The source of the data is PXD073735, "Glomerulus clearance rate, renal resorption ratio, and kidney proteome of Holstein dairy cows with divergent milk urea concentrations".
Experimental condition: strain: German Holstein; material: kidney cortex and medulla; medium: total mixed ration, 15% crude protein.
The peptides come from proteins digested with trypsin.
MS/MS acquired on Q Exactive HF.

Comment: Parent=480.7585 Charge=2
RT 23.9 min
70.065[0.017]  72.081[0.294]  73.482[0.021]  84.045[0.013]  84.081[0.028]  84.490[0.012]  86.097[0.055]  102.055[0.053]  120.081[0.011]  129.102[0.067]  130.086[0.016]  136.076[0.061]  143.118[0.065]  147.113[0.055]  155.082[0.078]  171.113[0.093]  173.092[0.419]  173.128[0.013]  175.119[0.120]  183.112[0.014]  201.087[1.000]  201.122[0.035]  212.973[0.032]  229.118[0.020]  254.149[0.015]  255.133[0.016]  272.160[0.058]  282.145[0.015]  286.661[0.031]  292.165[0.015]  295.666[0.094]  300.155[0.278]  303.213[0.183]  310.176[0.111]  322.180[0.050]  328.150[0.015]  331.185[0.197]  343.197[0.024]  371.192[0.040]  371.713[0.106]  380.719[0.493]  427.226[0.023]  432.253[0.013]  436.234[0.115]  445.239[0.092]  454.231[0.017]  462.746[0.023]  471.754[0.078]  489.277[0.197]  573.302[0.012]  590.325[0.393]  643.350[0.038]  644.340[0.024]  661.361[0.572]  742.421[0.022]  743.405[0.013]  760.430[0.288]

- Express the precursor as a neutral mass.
  It is 959.502 Da, since (m/z − 1.00728) × 2 gives that value.

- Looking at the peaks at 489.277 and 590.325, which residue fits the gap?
  Gap: 101.048 | Match: threonine (T) | Residue mass: 101.048

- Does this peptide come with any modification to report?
  No modification to report.

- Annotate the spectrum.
  * 175.119 = y(1) +R
* 303.213 = y(2) +K
* 432.253 = y(3) +E
* 489.277 = y(4) +G
* 590.325 = y(5) +T
* 295.666 = y(5) 2+
* 661.361 = y(6) +A
* 331.185 = y(6) 2+
* 760.430 = y(7) +V
* 380.719 = y(7) 2+
* 445.239 = y(8) 2+ +E
* 201.087 = b(2) +AE
* 300.155 = b(3) +V
* 371.192 = b(4) +A
* 573.302 = y(5)-NH3
* 286.661 = y(5)-H2O 2+
* 643.350 = y(6)-H2O
* 644.340 = y(6)-NH3
* 322.180 = y(6)-H2O 2+
* 742.421 = y(7)-H2O
* 743.405 = y(7)-NH3
* 371.713 = y(7)-H2O 2+
* 436.234 = y(8)-H2O 2+
* 282.145 = b(3)-H2O
* 454.231 = b(5)-H2O
* 173.092 = a(2)
* 272.160 = a(3)
* 343.197 = a(4)
* 471.754 = prec-H2O 2+
* 143.118 = int(VA-CO)
* 171.113 = int(VA)
* 201.122 = int(EV-CO)
* 229.118 = int(EV)
* 72.081 = imm(V)
* 84.045 = imm(E-H2O)
* 84.081 = imm(K-NH3)
* 102.055 = imm(E)

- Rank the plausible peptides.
  AEVATGEKR (prob. 0.99)

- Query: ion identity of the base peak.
  m/z 201.087 is b(2): the first 2 residues (AE), charge 1+.

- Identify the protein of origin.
  14-3-3 protein gamma (YWHAG, P68252), residues 135 to 143.

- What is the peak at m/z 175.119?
  For m/z 175.119, the assignment is y(1): the last residue (R), charge 1+.